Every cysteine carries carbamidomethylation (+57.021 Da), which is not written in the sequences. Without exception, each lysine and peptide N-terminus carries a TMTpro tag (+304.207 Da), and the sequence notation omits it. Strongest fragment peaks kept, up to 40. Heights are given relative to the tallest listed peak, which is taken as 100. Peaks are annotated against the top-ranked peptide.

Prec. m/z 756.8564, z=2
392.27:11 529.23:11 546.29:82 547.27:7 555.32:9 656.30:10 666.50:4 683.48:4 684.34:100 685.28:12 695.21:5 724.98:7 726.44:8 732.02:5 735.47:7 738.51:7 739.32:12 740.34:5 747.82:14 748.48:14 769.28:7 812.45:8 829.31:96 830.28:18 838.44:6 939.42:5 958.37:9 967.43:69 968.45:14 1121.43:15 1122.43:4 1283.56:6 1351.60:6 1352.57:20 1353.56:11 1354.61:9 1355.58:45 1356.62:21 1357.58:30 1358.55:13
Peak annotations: 546.29 = y4 | 829.31 = y7 +PGE | 958.37 = y8 +E | 1121.43 = y9 +Y | 392.27 = b1 +S | 555.32 = b2 +Y | 684.34 = b3 +E | 838.44 = b5 +PG | 967.43 = b6 +E | 529.23 = y4-NH3 | 812.45 = y7-NH3 | 666.50 = b3-H2O | 656.30 = a3 | 939.42 = a6 | 747.82 = parent-H2O^2 | 547.27 = y4 13C | 685.28 = b3 13C | 830.28 = y7 13C | 968.45 = b6 13C | 1122.43 = y9 13C
Proposed sequence: SYEPGEPNCR (99%)
Modified residues: only the fixed ones; Chemical formula: C57[13C]7H98N16[15N]2O22S; Monoisotopic mass: 1511.6999 Da; Mass error: -1.1 ppm; Explained intensity: 68%; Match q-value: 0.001; Protein's organism: Homo sapiens; Precursor neutral mass: 1511.698 Da; Order not shown by the fragments: P4-G5, P7-R10

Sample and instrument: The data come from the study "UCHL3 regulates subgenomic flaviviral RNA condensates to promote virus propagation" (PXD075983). This one is from Homo sapiens. Recorded for this sample: strain: HEK293; material: streptavidin pulldown of cell lysate; extract: biotinylated proteins (BASU proximity labelling, streptavidin enrichment); mixed conditions: ZIKV sfRNA-BoxB or control RNA motif, Zika virus or mock infection. Cleaved with trypsin. Spectra from Q Exactive HF, fragmentation method CID. Fragments were measured at unit resolution, so match them within 0.5 m/z.